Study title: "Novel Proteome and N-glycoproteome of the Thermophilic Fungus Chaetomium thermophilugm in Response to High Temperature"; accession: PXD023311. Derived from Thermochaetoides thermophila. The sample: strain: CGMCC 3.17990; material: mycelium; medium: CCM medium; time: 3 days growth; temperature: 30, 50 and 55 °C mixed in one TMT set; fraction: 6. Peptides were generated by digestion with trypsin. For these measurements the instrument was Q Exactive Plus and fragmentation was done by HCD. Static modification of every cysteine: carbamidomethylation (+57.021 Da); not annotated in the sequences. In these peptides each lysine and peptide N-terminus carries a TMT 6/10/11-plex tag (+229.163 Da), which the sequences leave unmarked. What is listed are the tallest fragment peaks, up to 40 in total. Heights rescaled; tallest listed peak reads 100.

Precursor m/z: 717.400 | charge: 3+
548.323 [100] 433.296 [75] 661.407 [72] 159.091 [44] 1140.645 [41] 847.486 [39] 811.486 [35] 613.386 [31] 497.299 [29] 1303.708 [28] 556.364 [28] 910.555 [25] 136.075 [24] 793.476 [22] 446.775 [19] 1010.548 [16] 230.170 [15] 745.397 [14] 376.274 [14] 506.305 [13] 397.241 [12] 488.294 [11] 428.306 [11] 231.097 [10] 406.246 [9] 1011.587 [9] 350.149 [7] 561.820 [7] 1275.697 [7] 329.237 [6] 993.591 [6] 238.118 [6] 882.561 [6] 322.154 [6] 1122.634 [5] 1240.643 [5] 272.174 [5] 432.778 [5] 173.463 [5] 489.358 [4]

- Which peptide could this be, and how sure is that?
  VVQGPTVTEYWLDGK
Confidence: confident
Other possibilities: n/a

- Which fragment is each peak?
  y3 548.323, y2 433.296, y4 661.407, Imm-W 159.091, b9 1140.645, y5 847.486, b6 811.486, b4 613.386, b10 1303.708, b3 556.364, b7 910.555, Imm-Y 136.075, b6-H2O 793.476, y6 1010.548, whole tag 230.170, y1 376.274, b2 428.306, TE internal 231.097, YW internal 350.149, b1 329.237, b8-H2O 993.591, a7 882.561, YW-CO internal 322.154, b9-H2O 1122.634, y8 1240.643

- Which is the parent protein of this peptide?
  Uncharacterized protein (CTHT_0009310, G0S0A3, Chaetomium thermophilum), residues 49 to 63.

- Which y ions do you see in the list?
  y1, y2, y3, y4, y5, y6 and y8.

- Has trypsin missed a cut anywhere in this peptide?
  No missed cleavages.